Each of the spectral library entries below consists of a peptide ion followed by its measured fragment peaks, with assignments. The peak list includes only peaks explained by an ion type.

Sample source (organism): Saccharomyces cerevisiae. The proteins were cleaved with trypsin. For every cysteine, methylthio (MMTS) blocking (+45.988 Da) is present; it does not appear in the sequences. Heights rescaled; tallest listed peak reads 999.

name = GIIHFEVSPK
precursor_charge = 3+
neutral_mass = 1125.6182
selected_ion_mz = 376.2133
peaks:
110.0716 | 186 immonium H,
120.0811 | 83 immonium F,
129.1027 | 92 y1-H2O+,
130.0868 | 25 y1-NH3+,
143.1184 | 999 a2+,
147.1132 | 75 y1+,
171.1131 | 80 b2+,
223.1560 | 76 int IH-CO,
226.1566 | 51 y2-H2O+,
244.1667 | 247 y2+,
251.1513 | 250 int IH,
257.1414 | 22 int HF-CO,
277.1202 | 33 int FE,
285.1358 | 41 int HF,
331.1987 | 110 y3+,
396.1695 | 21 int HFE-H2O,
398.2197 | 55 int IHF,
412.2562 | 18 y4-H2O+,
413.2178 | 29 y7-H2O++,
414.1818 | 22 int HFE,
422.2233 | 453 y7++,
430.2683 | 58 y4+,
478.7646 | 122 y8++,
513.2490 | 22 int HFEV,
527.2632 | 29 int IHFE,
559.3121 | 66 y5+,
697.3637 | 19 b6+,
706.3795 | 390 y6+,
843.4432 | 45 y7+
How sure: 99%

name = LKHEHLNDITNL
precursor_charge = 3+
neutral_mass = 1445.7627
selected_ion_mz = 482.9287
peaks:
102.0558 | 41 immonium E,
110.0718 | 79 immonium H,
132.1024 | 284 y1+,
216.0993 | 57 int TN,
229.1182 | 88 y2-NH3+,
242.1873 | 72 b2+,
246.1450 | 47 y2+,
330.1694 | 44 y3-NH3+,
436.7423 | 59 b7++,
485.2536 | 90 b8-H2O++,
485.7455 | 87 b8-NH3++,
494.2559 | 999 b8++,
550.7992 | 275 b9++,
592.3199 | 102 b10-H2O++,
601.3250 | 56 b10++,
601.8224 | 71 b10++ 13C,
645.3472 | 67 b5+,
658.3490 | 54 b11++,
658.8427 | 65 y11-NH3++,
758.4288 | 42 b6+,
987.5021 | 132 b8+
How sure: 99%